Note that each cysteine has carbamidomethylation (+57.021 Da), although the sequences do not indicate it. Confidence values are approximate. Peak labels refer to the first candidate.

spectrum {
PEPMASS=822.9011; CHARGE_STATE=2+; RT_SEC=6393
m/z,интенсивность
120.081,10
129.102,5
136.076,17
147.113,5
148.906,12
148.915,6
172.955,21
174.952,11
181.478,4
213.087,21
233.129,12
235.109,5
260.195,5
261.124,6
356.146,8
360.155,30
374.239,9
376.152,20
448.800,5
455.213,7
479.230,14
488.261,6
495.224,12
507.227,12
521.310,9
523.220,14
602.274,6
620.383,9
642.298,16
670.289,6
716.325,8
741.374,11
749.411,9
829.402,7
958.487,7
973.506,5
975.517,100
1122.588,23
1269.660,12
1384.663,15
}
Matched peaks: 147.113 y1, 260.195 y2, 374.239 y3, 521.310 y4, 620.383 y5, 975.517 y8, 488.261 y8++, 1122.588 y9, 1269.660 y10, 741.374 y12++, 261.124 b2, 376.152 b3, 523.220 b4, 670.289 b5, 129.102 y1-H2O, 958.487 y8-NH3, 233.129 a2, 495.224 a4, 642.298 a5, 213.087 PD internal, 356.146 PEE internal, 360.155 PDF internal, 455.213 PEEV internal, 507.227 PDFF internal, 716.325 PEEVFN internal, 120.081 Imm-F, 136.076 Imm-Y
Ranked matches:
1) YPDFFPEEVFNIK (99%)
Modified residues: none | Formula: C81H109N15O22 | Explained intensity: 77% | Backbone bonds with an ion: 10 of 12 | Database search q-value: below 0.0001 | From protein: SET domain-containing protein (KIW84_053072, A0A9D4WTY8) | Organism: Pisum sativum | Observed mass: 1643.788 Da

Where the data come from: The sample originates from Lathyrus oleraceus. Digestion: trypsin. The data come from Orbitrap Eclipse.